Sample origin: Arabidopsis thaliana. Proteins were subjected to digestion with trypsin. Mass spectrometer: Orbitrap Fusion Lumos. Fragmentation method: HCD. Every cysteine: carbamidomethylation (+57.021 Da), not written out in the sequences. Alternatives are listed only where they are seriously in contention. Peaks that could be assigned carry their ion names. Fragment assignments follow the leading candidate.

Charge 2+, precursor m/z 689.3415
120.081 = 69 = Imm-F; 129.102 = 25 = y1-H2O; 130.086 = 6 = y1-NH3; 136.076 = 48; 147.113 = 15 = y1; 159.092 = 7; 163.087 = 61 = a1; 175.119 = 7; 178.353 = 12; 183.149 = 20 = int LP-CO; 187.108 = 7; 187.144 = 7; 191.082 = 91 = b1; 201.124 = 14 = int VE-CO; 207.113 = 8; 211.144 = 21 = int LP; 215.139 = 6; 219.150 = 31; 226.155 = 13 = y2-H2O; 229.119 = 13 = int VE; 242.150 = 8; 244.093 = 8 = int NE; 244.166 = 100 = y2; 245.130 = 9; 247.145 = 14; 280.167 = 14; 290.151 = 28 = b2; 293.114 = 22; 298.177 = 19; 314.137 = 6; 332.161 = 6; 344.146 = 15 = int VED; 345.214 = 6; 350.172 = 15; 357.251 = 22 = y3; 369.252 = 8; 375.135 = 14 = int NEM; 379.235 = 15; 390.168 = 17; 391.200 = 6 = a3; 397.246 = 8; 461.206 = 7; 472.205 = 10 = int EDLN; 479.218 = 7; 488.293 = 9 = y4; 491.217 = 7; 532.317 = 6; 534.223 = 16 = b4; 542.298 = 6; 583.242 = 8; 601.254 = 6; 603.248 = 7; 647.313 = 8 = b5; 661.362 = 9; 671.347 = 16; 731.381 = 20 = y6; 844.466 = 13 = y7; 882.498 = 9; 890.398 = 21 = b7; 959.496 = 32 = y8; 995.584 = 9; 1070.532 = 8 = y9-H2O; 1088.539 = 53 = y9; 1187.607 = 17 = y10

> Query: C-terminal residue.
Lysine, written K.

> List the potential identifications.
1. [Carbamyl]-FVEDLNEMLPK, probability 0.90

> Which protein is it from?
Formate dehydrogenase, chloroplastic/mitochondrial (FDH1, Q9S7E4), residues 243 to 253 (shared; other genes: 2).

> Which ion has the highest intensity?
The m/z 244.166 peak is y2, meaning the last 2 residues (PK), charge 1+.

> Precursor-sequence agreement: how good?
By calculation the m/z is 689.3396, which means an error of +2.8 ppm.

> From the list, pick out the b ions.
b1, b2, b4, b5 and b7.